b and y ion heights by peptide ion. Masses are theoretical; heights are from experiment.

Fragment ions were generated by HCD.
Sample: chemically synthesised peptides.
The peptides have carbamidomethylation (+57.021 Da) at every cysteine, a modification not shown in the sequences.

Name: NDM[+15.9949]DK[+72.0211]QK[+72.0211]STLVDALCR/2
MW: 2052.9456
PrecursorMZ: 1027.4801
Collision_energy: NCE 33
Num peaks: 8
175.12 999 y1
230.08 496 b2
377.11 704 b3
492.14 709 b4
692.26 440 b5
820.31 299 b6
1020.43 176 b7
1321.59 143 b10

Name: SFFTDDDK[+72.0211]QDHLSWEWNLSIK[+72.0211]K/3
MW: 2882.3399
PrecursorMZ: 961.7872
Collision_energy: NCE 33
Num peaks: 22
147.11 404 y1
235.11 943 b2
347.23 999 y2
382.18 109 b3
460.31 251 y3
483.22 69 b4
547.34 401 y4
660.43 232 y5
774.47 206 y6
960.55 280 y7
1028.53 94 y15^2+
1086.04 72 y16^2+
1089.59 251 y8
1143.56 153 y17^2+
1201.07 182 y18^2+
1251.59 252 y19^2+
1275.67 148 y9
1325.13 185 y20^2+
1362.71 245 y10
1475.79 89 y11
1612.85 102 y12
1727.88 122 y13

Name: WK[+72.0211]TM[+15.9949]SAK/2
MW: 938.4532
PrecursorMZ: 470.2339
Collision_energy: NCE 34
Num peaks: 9
147.11 911 y1
218.15 232 y2
305.18 370 y3
387.20 156 b2
452.22 287 y4
488.25 75 b3
553.27 999 y5
722.32 120 b5
753.38 824 y6